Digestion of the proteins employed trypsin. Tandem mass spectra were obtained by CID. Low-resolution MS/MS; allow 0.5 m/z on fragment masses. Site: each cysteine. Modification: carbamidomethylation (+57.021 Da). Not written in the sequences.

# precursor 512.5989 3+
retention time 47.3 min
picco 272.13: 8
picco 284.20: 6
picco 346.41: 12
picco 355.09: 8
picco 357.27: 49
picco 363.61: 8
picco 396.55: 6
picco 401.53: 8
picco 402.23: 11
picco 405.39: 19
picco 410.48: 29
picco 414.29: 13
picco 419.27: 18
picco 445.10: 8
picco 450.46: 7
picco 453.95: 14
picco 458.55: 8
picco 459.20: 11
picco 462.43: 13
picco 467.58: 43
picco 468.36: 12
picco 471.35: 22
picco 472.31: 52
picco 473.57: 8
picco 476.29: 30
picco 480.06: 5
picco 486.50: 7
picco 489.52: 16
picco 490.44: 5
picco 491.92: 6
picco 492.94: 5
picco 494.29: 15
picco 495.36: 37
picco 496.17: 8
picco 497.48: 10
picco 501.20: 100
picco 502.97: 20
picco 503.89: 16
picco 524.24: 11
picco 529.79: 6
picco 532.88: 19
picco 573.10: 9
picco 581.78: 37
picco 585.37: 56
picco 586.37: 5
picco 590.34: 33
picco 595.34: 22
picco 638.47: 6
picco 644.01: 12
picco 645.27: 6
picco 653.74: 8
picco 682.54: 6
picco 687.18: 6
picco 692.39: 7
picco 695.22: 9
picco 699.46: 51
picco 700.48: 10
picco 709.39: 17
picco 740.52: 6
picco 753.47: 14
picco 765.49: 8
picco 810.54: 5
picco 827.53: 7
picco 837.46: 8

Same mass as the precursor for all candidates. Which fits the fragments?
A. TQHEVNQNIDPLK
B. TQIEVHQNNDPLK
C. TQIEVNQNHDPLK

Candidate A, TQHEVNQNIDPLK.

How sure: almost certain, 99%
Interpreted peaks: 346.41 = b6-H2O++ | 357.27 = y3 | 405.39 = y7-H2O++ | 414.29 = y7++ | 419.27 = b7++ | 462.43 = y8-H2O++ | 471.35 = y8++ | 472.31 = y4 | 476.29 = b8++ | 532.88 = b9++ | 585.37 = y5 | 586.37 = y5 isotope | 590.34 = b10++ | 595.34 = b5 | 653.74 = y11++ | 692.39 = b6-NH3 | 699.46 = y6 | 700.48 = y6 isotope | 709.39 = b6 | 827.53 = y7 | 837.46 = b7